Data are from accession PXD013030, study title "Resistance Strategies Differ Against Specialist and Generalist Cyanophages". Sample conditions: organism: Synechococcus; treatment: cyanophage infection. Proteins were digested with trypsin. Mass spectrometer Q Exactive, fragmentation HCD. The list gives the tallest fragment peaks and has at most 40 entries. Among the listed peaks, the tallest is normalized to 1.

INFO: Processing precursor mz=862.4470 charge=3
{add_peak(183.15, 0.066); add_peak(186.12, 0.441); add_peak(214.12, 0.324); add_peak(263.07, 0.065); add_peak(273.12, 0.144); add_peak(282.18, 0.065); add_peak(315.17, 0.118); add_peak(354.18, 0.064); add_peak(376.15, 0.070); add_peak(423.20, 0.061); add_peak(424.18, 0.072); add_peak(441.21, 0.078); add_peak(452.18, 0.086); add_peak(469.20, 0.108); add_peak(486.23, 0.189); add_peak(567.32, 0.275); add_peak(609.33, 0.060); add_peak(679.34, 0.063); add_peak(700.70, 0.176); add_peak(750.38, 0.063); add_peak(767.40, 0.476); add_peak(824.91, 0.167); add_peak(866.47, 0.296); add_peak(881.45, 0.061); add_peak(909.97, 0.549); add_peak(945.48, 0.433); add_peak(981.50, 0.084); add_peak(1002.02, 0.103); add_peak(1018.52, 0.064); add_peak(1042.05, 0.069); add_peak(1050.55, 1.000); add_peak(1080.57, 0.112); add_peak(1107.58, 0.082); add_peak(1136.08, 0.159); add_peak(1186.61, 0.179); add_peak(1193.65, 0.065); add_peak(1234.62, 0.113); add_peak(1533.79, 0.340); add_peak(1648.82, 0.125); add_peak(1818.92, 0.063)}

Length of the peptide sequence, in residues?
The peptide has 24 residues.

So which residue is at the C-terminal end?
K (lysine).

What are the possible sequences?
NVTGNPLAGIDPNEIVDTRPYTTK, 99%

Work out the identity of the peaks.
609.33: y5, 866.47: y7 +TR, 981.50: y8 +D, 1080.57: y9 +V, 1193.65: y10 +I, 1533.79: y13 +PNE, 1648.82: y14 +D, 824.91: y14(2+), 881.45: y15(2+) +I, 1818.92: y16 +G, 909.97: y16(2+), 945.48: y17(2+) +A, 1002.02: y18(2+) +L, 1050.55: y19(2+) +P, 1107.58: y20(2+) +N, 1136.08: y21(2+) +G, 1186.61: y22(2+) +T, 214.12: b2 +NV, 315.17: b3 +T, 486.23: b5 +GN, 767.40: b8 +PLA, 1042.05: y19-NH3(2+), 354.18: b4-H2O, 469.20: b5-NH3, 679.34: b7-NH3, 750.38: b8-NH3, 186.12: a2, 273.12: int(TGN), 282.18: int(PLA), 567.32: int(PLAGID)

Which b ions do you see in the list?
b2, b3, b5 and b8.

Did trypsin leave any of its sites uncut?
The peptide contains none.

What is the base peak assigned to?
mz=1050.55; ion=y19(2+); description=the last 19 residues (PLAGIDPNEIVDTRPYTTK), charge 2+